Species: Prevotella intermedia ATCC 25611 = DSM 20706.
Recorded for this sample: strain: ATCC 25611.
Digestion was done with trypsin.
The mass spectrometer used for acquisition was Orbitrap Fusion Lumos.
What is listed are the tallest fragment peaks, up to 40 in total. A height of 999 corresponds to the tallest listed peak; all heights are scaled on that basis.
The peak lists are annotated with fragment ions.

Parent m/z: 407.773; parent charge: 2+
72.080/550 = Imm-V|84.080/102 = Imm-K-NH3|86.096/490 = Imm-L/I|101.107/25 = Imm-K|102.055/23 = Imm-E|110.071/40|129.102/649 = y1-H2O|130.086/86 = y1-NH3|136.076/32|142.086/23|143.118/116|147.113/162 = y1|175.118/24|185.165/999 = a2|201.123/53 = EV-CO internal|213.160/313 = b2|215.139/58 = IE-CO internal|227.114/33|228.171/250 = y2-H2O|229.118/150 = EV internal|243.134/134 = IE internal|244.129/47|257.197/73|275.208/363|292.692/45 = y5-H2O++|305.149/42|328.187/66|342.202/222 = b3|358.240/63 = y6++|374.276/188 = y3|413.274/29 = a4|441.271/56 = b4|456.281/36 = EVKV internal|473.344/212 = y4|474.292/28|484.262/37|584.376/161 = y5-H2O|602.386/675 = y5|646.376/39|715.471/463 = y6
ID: VIEVKVK
Assignment confidence: 0.55
Also possible: VIVEKVK, 0.15
The order of two neighbouring residues is in doubt.
Precursor neutral mass: 813.531 Da